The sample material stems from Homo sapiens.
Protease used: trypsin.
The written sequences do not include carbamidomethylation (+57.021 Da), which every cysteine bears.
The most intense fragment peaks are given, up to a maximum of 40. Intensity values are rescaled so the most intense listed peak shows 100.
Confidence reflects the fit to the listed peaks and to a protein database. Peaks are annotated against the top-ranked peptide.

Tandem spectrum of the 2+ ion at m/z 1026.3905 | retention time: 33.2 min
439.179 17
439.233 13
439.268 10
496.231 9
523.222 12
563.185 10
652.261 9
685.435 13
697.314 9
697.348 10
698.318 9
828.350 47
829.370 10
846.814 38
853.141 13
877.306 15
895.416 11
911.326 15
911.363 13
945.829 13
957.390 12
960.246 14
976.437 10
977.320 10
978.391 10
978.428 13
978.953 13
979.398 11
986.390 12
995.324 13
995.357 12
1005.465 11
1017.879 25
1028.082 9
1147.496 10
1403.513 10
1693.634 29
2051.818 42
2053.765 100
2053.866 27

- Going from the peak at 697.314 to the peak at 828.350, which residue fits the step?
  Delta = 131.036; match: methionine (M) (residue mass 131.040).

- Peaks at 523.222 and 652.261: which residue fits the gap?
  The gap equals 129.039 and corresponds to glutamate (E), which has a residue mass of 129.043.

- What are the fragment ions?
  y3 439.233
b4 523.222
b5 652.261
y5 697.314
y6 828.350
y12++ 846.814
y13++ 911.326
y7 957.390
precursor-NH3++ 1017.879

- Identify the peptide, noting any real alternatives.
  VMEYEY[Phospho]EAEMEETYR (near certain, 99%)

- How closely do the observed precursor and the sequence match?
  The expected m/z is 1026.3861, making the error +4.2 ppm.

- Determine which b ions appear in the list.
  b4 and b5.